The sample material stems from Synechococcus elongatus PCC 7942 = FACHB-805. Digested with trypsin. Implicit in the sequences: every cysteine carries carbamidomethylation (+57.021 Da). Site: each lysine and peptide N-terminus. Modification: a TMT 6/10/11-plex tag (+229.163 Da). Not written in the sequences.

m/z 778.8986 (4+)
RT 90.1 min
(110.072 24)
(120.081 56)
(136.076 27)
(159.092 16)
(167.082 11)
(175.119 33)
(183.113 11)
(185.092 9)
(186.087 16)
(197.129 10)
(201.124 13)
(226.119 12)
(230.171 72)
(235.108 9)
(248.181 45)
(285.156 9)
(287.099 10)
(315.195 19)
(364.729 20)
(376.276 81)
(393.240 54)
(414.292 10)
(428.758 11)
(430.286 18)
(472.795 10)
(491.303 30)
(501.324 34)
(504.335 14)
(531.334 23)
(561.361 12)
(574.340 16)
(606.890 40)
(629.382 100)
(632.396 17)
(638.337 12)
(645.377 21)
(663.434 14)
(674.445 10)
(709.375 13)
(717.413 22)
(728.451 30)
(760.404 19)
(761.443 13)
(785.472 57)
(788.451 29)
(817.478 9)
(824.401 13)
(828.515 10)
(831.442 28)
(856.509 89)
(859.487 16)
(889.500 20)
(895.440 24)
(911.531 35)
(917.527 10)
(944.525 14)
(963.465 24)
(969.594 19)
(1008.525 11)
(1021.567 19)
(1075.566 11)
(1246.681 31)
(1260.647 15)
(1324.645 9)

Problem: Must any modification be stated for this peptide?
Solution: Yes. Modification list: oxidation on M24.

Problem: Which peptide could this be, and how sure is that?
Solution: SIAQVGAISAGNDFEVGQMIADAM[Oxidation]DK
ID confidence: 99%

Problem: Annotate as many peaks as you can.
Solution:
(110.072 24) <n/a>
(120.081 56) <imm(F)>
(136.076 27) <n/a>
(159.092 16) <n/a>
(167.082 11) <n/a>
(175.119 33) <n/a>
(183.113 11) <n/a>
(185.092 9) <n/a>
(186.087 16) <n/a>
(197.129 10) <n/a>
(201.124 13) <n/a>
(226.119 12) <n/a>
(230.171 72) <tag ion>
(235.108 9) <n/a>
(248.181 45) <n/a>
(285.156 9) <QVG internal>
(287.099 10) <GND internal>
(315.195 19) <n/a>
(364.729 20) <n/a>
(376.276 81) <y1+>
(393.240 54) <n/a>
(414.292 10) <n/a>
(428.758 11) <n/a>
(430.286 18) <b2+>
(472.795 10) <n/a>
(491.303 30) <y2+>
(501.324 34) <b3+>
(504.335 14) <n/a>
(531.334 23) <n/a>
(561.361 12) <n/a>
(574.340 16) <y3-CH4SO+>
(606.890 40) <n/a>
(629.382 100) <b4+>
(632.396 17) <n/a>
(638.337 12) <y3+>
(645.377 21) <y4-CH4SO+>
(663.434 14) <n/a>
(674.445 10) <n/a>
(709.375 13) <y4+>
(717.413 22) <n/a>
(728.451 30) <b5+>
(760.404 19) <y5-CH4SO+>
(761.443 13) <n/a>
(785.472 57) <b6+>
(788.451 29) <n/a>
(817.478 9) <n/a>
(824.401 13) <y5+>
(828.515 10) <a7+>
(831.442 28) <y6-CH4SO+>
(856.509 89) <b7+>
(859.487 16) <n/a>
(889.500 20) <n/a>
(895.440 24) <y6+>
(911.531 35) <n/a>
(917.527 10) <n/a>
(944.525 14) <y7-CH4SO+>
(963.465 24) <n/a>
(969.594 19) <b8+>
(1008.525 11) <y7+>
(1021.567 19) <n/a>
(1075.566 11) <y8-CH4SO+>
(1246.681 31) <n/a>
(1260.647 15) <y10-CH4SO+>
(1324.645 9) <y10+>

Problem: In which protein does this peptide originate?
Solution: Chaperonin GroEL (groEL, P22879), residues 142 to 167 (shared; other genes: 1).

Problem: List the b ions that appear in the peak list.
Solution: b2, b3, b4, b5, b6, b7 and b8.